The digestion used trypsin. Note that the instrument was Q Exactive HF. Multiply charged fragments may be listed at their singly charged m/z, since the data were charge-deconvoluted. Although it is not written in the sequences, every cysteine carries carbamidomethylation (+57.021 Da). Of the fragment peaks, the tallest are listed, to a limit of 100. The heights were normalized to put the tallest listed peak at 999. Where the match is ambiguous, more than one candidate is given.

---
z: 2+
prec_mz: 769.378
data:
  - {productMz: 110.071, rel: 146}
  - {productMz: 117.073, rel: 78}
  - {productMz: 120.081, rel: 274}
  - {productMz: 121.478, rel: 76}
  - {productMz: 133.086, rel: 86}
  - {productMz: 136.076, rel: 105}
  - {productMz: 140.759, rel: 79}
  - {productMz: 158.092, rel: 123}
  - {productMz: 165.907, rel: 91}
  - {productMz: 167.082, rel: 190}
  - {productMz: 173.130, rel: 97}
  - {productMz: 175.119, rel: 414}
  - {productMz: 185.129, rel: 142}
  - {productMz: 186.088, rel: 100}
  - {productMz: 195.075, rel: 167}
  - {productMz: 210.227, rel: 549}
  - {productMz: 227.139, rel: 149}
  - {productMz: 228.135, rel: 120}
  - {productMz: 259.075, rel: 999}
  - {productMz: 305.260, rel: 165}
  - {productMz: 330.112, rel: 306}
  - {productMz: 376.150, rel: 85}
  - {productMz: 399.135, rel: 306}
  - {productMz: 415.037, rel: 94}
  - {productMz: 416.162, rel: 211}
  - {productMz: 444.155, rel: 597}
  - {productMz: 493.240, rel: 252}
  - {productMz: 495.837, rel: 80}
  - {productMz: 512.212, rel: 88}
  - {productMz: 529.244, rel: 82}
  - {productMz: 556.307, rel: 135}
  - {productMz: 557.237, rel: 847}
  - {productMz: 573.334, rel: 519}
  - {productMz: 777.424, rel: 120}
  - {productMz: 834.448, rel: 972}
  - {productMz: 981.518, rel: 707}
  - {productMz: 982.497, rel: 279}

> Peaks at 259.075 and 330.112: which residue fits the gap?
The observed gap, 71.037, agrees with the residue mass of alanine (A), 71.037.

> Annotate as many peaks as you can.
120.081 imm F, 158.092 y1-NH3, 175.119 y1, 186.088 AN internal, 195.075 b2-CH4SO, 228.135 NL internal, 259.075 b2, 330.112 b3, 416.162 a4, 444.155 b4, 493.240 b5-CH4SO, 529.244 a5, 556.307 y5-NH3, 557.237 b5, 573.334 y5, 777.424 y7, 834.448 y8, 981.518 y9

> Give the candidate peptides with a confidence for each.
[-17.0265]-QM[+15.9949]ANLFGGFPTSLR
Confidence: 0.99